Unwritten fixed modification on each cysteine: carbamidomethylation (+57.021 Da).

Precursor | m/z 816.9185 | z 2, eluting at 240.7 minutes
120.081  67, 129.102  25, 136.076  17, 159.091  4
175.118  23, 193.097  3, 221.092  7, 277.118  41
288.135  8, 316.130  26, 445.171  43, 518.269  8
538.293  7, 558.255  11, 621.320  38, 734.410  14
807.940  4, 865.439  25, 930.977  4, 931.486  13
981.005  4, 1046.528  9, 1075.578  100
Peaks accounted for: 621.320 is y7; 734.410 is y8 +I; 865.439 is y9 +M; 1075.578 is y11 +PL; 538.293 is y11++; 316.130 is b3 +[Gln->pyro-Glu]-QGF; 445.171 is b4 +E; 558.255 is b5 +L; 129.102 is y1-H2O; 288.135 is a3; 277.118 is int. FE; 120.081 is imm(F)
Assignment: [Gln->pyro-Glu]-QGFELPLMIGGATTSK
Match probability: 0.90
PTMs: cyclisation to pyroglutamate on the N-terminus
Precursor mass error: -0.3 ppm
Share of listed intensity explained: 81%
Bonds covered: 6 of 15
Protein's organism: Pseudomonas putida
Residues whose order the peaks leave open: Q1-F3, P6-L7, G10-K16

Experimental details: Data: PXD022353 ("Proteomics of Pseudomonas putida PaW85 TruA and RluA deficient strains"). The sample originates from Pseudomonas putida KT2440. The sample: strain: PaW85 (KT2440 isogenic); material: whole cells; genotype: wild type; medium: M9 glucose + casamino acids; time: mid-log phase. Cleavage enzyme: trypsin. The data come from LTQ Orbitrap XL.